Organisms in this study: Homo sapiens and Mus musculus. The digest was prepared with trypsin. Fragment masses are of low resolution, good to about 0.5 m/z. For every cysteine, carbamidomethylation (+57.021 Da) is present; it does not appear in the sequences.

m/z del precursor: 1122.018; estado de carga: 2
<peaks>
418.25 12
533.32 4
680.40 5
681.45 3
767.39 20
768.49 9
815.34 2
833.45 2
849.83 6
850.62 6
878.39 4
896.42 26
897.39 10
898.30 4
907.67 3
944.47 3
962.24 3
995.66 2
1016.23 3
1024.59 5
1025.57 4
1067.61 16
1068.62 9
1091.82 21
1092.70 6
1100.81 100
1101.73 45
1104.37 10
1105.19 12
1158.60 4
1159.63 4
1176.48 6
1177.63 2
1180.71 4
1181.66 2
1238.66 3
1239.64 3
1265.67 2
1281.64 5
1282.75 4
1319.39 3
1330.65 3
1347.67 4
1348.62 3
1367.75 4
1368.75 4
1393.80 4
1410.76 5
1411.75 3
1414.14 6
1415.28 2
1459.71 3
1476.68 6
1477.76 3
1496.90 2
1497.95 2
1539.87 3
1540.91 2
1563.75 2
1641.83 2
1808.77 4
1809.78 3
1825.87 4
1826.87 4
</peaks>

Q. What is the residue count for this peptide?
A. 20 residues in total.

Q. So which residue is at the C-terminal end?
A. R = arginine.

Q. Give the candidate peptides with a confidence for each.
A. GLSEDTTEETLK(+43.01)ESFDGSVR
P(correct): 90%

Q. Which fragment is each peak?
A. 418.25 y4, 533.32 y5, 680.40 y6, 681.45 y6 iso1, 767.39 y7, 768.49 y7 iso1, 815.34 b8-H2O, 833.45 b8, 878.39 y8-H2O, 896.42 y8, 897.39 y8 iso1, 944.47 b9-H2O, 1067.61 y9, 1068.62 y9 iso1, 1158.60 b11-H2O, 1159.63 b11-H2O iso1, 1176.48 b11, 1177.63 b11 iso1, 1180.71 y10, 1181.66 y10 iso1, 1281.64 y11, 1282.75 y11 iso1, 1330.65 b12-NH3, 1347.67 b12, 1348.62 b12 iso1, 1410.76 y12, 1411.75 y12 iso1, 1459.71 b13-NH3, 1476.68 b13, 1477.76 b13 iso1, 1539.87 y13, 1540.91 y13 iso1, 1563.75 b14, 1808.77 b16-NH3, 1809.78 b16-NH3 iso1, 1825.87 b16, 1826.87 b16 iso1

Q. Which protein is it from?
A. Nucleolin (NCL, P19338, Homo sapiens), residues 578 to 597.